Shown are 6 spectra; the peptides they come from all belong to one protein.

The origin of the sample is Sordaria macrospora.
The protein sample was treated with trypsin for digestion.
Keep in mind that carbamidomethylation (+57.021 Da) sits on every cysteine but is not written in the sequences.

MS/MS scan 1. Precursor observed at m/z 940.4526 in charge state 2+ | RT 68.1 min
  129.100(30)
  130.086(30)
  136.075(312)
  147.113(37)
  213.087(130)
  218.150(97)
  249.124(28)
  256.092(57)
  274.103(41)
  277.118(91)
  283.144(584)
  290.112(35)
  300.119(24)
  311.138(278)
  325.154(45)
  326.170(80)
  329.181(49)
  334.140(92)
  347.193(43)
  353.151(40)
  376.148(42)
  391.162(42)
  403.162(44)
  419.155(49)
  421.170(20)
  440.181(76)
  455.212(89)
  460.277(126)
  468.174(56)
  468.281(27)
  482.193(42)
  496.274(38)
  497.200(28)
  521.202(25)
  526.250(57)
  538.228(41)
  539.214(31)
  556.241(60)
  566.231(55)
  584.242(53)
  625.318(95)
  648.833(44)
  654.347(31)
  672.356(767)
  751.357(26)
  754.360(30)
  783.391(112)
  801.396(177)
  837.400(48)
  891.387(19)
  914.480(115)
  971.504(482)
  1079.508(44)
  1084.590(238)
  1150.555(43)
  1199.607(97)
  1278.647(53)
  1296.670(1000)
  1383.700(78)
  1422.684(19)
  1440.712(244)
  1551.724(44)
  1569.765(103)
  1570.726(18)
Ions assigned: [(147.113, "y(1)"), (218.150, "y(2)"), (347.193, "y(3)"), (460.277, "y(4)"), (672.356, "y(6)"), (801.396, "y(7)"), (914.480, "y(8)"), (971.504, "y(9)"), (1084.590, "y(10)"), (1199.607, "y(11)"), (1296.670, "y(12)"), (648.833, "y(12)^2"), (1383.700, "y(13)"), (1440.712, "y(14)"), (1569.765, "y(15)"), (311.138, "b(2)"), (440.181, "b(3)"), (497.200, "b(4)"), (1079.508, "b(10)"), (130.086, "y(1)-NH3"), (329.181, "y(3)-H2O"), (654.347, "y(6)-H2O"), (783.391, "y(7)-H2O"), (1278.647, "y(12)-H2O"), (566.231, "b(5)-H2O"), (891.387, "b(8)-H2O"), (283.144, "a(2)"), (213.087, "internal-PD"), (249.124, "internal-FE-CO"), (256.092, "internal-EGS-H2O"), (274.103, "internal-EGS"), (277.118, "internal-FE"), (300.119, "internal-SPD"), (326.170, "internal-PDL"), (334.140, "internal-FEG"), (421.170, "internal-FEGS"), (455.212, "internal-LEPD"), (496.274, "internal-PDLGL"), (526.250, "internal-PDLEA"), (625.318, "internal-PDLGLE"), (136.075, "imm(Y)")]
Best candidate: YFEGSPDLGLEPDLEAK
Estimated confidence: secure
Other possibilities: none

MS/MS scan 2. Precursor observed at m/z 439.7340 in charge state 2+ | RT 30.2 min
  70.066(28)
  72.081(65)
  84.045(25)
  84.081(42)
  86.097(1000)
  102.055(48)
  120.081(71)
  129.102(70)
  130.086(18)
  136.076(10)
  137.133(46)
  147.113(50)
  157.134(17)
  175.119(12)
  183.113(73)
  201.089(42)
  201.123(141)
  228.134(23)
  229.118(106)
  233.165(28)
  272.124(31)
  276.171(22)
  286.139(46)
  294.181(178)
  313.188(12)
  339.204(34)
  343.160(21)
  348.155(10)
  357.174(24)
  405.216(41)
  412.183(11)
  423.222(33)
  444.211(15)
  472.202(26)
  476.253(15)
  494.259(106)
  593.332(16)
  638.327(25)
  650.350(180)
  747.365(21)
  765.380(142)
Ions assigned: [(147.113, "y(1)"), (294.181, "y(2)"), (423.222, "y(3)"), (494.259, "y(4)"), (593.332, "y(5)"), (650.350, "y(6)"), (765.380, "y(7)"), (229.118, "b(2)"), (286.139, "b(3)"), (129.102, "y(1)-H2O"), (130.086, "y(1)-NH3"), (276.171, "y(2)-H2O"), (405.216, "y(3)-H2O"), (476.253, "y(4)-H2O"), (747.365, "y(7)-H2O"), (201.123, "a(2)"), (201.089, "internal-AE"), (228.134, "internal-GVA"), (272.124, "internal-DGV"), (343.160, "internal-DGVA"), (348.155, "internal-AEF"), (357.174, "internal-GVAE"), (72.081, "imm(V)"), (84.045, "imm(E-H2O)"), (84.081, "imm(K-NH3)"), (86.097, "imm(L/I)"), (102.055, "imm(E)"), (120.081, "imm(F)")]
Best candidate: IDGVAEFK
Estimated confidence: secure
Other possibilities: none

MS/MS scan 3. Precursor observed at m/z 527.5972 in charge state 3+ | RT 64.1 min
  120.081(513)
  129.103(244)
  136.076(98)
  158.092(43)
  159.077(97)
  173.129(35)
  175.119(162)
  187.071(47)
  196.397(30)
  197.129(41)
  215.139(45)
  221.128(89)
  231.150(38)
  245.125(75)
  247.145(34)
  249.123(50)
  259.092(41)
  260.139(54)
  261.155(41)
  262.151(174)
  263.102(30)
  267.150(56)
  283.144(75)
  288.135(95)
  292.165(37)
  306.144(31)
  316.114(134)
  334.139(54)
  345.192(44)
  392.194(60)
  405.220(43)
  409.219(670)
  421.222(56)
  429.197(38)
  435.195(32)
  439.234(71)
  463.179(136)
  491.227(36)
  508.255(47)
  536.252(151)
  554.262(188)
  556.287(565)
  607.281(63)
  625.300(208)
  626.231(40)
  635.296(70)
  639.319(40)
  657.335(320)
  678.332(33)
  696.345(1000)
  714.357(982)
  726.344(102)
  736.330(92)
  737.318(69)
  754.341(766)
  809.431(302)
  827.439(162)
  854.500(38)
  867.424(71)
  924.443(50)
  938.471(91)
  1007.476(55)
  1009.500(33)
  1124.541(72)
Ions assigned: [(175.119, "y(1)"), (262.151, "y(2)"), (409.219, "y(3)"), (556.287, "y(4)"), (657.335, "y(5)"), (714.357, "y(6)"), (827.439, "y(7)"), (292.165, "b(2)"), (439.234, "b(3)"), (554.262, "b(4)"), (625.300, "b(5)"), (754.341, "b(6)"), (867.424, "b(7)"), (924.443, "b(8)"), (158.092, "y(1)-NH3"), (245.125, "y(2)-NH3"), (392.194, "y(3)-NH3"), (639.319, "y(5)-H2O"), (696.345, "y(6)-H2O"), (809.431, "y(7)-H2O"), (405.220, "y(7)-H2O^2"), (938.471, "y(8)-H2O"), (1124.541, "y(10)-H2O"), (421.222, "b(3)-H2O"), (536.252, "b(4)-H2O"), (736.330, "b(6)-H2O"), (737.318, "b(6)-NH3"), (1007.476, "b(9)-H2O"), (726.344, "a(6)"), (159.077, "internal-GT"), (187.071, "internal-N[Deamidated]A"), (221.128, "internal-TF-CO"), (249.123, "internal-TF"), (263.102, "internal-FN[Deamidated]"), (288.135, "internal-GTF-H2O"), (306.144, "internal-GTF"), (316.114, "internal-N[Deamidated]AE"), (334.139, "internal-FN[Deamidated]A"), (429.197, "internal-N[Deamidated]AEI"), (463.179, "internal-FN[Deamidated]AE"), (120.081, "imm(F)"), (136.076, "imm(Y)")]
Best candidate: KYFN[Deamidated]AEIGTFFSR
Estimated confidence: secure
Other possibilities: none

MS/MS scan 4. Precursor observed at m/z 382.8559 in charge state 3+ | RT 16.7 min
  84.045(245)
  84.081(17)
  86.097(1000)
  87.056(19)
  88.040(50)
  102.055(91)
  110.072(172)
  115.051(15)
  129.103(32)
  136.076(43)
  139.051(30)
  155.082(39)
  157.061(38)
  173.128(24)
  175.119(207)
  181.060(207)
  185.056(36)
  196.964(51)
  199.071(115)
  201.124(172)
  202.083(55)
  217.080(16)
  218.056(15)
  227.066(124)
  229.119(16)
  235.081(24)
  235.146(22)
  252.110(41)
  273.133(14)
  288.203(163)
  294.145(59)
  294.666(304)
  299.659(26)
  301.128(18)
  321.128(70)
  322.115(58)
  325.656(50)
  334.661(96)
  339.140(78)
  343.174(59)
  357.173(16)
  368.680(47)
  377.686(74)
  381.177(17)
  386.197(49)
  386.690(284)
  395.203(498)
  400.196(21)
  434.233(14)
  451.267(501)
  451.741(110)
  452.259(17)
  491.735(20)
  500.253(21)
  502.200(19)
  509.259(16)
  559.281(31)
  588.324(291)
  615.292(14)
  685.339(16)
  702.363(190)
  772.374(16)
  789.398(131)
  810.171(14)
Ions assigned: [(175.119, "y(1)"), (288.203, "y(2)"), (451.267, "y(3)"), (588.324, "y(4)"), (294.666, "y(4)^2"), (702.363, "y(5)"), (789.398, "y(6)"), (395.203, "y(6)^2"), (451.741, "y(7)^2"), (509.259, "y(8)^2"), (685.339, "y(5)-NH3"), (343.174, "y(5)-NH3^2"), (772.374, "y(6)-NH3"), (386.197, "y(6)-H2O^2"), (386.690, "y(6)-NH3^2"), (500.253, "y(8)-H2O^2"), (227.066, "b(2)-H2O"), (102.055, "a(1)"), (217.080, "a(2)"), (173.128, "internal-LS-CO"), (201.124, "internal-LS"), (202.083, "internal-SN"), (229.119, "internal-DL"), (252.110, "internal-NH"), (273.133, "internal-HY-CO"), (301.128, "internal-HY"), (321.128, "internal-SNH-H2O"), (339.140, "internal-SNH"), (84.045, "imm(E-H2O)"), (86.097, "imm(L/I)"), (87.056, "imm(N)"), (88.040, "imm(D)"), (110.072, "imm(H)"), (136.076, "imm(Y)")]
Best candidate: EDLSNHYIR
Estimated confidence: secure
Other possibilities: none

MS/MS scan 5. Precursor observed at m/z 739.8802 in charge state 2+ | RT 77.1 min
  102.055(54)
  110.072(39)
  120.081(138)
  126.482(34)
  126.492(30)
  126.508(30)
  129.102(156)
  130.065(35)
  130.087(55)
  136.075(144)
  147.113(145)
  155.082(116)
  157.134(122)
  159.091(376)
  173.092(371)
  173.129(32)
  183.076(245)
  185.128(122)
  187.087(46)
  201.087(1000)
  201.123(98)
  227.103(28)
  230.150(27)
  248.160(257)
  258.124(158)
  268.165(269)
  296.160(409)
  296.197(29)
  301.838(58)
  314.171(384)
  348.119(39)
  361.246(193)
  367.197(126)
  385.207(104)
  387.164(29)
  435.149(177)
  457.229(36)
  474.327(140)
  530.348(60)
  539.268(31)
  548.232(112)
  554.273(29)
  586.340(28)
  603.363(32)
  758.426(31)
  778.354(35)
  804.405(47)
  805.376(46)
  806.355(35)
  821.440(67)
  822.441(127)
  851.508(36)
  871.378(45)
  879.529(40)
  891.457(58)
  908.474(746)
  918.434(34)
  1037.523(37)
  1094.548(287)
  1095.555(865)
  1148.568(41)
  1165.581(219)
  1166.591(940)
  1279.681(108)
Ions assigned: [(147.113, "y(1)"), (248.160, "y(2)"), (361.246, "y(3)"), (474.327, "y(4)"), (603.363, "y(5)"), (821.440, "y(6)"), (908.474, "y(7)"), (1094.548, "y(8)"), (1165.581, "y(9)"), (201.087, "b(2)"), (314.171, "b(3)"), (385.207, "b(4)"), (129.102, "y(1)-H2O"), (130.087, "y(1)-NH3"), (230.150, "y(2)-H2O"), (586.340, "y(5)-NH3"), (804.405, "y(6)-NH3"), (539.268, "y(8)-NH3^2"), (1148.568, "y(9)-NH3"), (183.076, "b(2)-H2O"), (296.160, "b(3)-H2O"), (367.197, "b(4)-H2O"), (102.055, "a(1)"), (173.092, "a(2)"), (157.134, "internal-AI-CO"), (185.128, "internal-AI"), (258.124, "internal-AW"), (348.119, "internal-W[Dioxidation]E"), (435.149, "internal-SW[Dioxidation]E"), (548.232, "internal-SW[Dioxidation]EL"), (159.091, "imm(W)")]
Best candidate: EAIAWSW[Dioxidation]ELLTK
Estimated confidence: probable
Other possibilities: none

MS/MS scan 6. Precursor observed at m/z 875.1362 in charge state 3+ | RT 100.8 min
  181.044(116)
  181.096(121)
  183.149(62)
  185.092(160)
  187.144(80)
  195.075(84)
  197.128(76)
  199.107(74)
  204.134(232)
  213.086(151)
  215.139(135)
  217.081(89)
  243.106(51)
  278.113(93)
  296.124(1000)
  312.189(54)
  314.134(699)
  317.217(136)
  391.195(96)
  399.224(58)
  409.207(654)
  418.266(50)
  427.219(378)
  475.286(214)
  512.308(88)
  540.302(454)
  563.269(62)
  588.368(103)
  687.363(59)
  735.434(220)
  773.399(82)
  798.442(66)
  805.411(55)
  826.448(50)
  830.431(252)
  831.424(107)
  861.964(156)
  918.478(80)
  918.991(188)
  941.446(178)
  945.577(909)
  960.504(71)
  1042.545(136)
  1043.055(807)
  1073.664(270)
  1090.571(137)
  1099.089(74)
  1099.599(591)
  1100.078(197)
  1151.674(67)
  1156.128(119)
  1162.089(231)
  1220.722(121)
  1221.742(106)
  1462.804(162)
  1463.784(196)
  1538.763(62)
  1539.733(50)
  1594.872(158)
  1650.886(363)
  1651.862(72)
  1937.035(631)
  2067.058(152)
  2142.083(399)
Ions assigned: [(204.134, "y(2)"), (317.217, "y(3)"), (418.266, "y(4)"), (475.286, "y(5)"), (588.368, "y(6)"), (735.434, "y(7)"), (945.577, "y(9)"), (1073.664, "y(10)"), (1220.722, "y(11)"), (1650.886, "y(15)"), (918.478, "y(17)^2"), (1937.035, "y(18)"), (1042.545, "y(19)^2"), (1099.089, "y(20)^2"), (213.086, "b(2)"), (314.134, "b(3)"), (427.219, "b(4)"), (540.302, "b(5)"), (687.363, "b(6)"), (960.504, "y(18)-NH3^2"), (2067.058, "y(19)-NH3"), (1090.571, "y(20)-NH3^2"), (195.075, "b(2)-H2O"), (296.124, "b(3)-H2O"), (409.207, "b(4)-H2O"), (185.092, "a(2)"), (399.224, "a(4)"), (512.308, "a(5)"), (181.096, "internal-PT-H2O"), (187.144, "internal-TL-CO"), (197.128, "internal-TL-H2O"), (199.107, "internal-PT"), (215.139, "internal-TL"), (243.106, "internal-NQ"), (312.189, "internal-PTL")]
Best candidate: DPTLLFTNAGMNQFKPIFLGTIGK
Estimated confidence: secure
Other possibilities: none

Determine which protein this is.
Alanine--tRNA ligase (ALA1, A0A8S8ZG11).

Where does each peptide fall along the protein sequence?
DPTLLFTNAGMNQFKPIFLGTIGK (179-202), EAIAWSWELLTK (256-267), YFEGSPDLGLEPDLEAK (280-296), KYFNAEIGTFFSR (481-493), IDGVAEFK (691-698), EDLSNHYIR (791-799).

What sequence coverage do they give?
They cover 8% of the protein, 83 of its 1102 residues.